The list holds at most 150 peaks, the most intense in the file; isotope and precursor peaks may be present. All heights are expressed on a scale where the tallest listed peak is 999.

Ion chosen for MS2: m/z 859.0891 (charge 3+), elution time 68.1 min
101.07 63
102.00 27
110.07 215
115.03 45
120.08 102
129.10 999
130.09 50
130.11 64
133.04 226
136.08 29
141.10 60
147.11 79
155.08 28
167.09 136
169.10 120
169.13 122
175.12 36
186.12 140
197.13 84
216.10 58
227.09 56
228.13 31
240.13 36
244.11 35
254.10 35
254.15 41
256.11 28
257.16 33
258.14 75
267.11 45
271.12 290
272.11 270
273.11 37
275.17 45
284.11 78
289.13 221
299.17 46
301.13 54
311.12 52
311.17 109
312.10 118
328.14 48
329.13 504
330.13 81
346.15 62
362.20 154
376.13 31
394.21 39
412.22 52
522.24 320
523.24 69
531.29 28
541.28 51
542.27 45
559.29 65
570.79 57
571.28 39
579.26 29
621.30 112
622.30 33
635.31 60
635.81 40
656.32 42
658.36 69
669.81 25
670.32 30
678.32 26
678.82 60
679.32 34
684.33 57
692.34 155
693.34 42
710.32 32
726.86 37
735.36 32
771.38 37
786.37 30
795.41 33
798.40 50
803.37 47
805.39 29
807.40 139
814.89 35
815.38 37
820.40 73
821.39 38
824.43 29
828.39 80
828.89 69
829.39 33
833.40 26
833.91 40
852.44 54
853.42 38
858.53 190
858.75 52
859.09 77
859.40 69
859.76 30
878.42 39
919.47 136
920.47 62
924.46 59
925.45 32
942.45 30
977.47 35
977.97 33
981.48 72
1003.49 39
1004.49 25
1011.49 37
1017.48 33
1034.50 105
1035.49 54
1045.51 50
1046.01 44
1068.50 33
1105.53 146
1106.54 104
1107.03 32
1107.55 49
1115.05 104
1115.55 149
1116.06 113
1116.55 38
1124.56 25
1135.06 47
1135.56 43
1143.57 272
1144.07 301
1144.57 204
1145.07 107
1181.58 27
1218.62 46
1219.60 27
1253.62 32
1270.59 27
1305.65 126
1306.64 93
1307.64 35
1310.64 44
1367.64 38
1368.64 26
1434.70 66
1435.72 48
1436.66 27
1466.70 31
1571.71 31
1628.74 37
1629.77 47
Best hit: not identified
Observed mass: 2574.245 Da

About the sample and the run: Organisms in this study: Escherichia coli and Homo sapiens. UV crosslinking of cells, OOPS interface enrichment of RNA-protein complexes, RNase release of proteins, tryptic digestion; nanoLC C18 50 cm, data-dependent top-20 HCD on Q Exactive (HEK293) or Orbitrap Lumos. Conditions of this sample: strain: HEK-293; material: cells; method: Q Exactive, data-dependent HCD, unlabeled. The enzyme used for digestion was trypsin. Frag. method: HCD.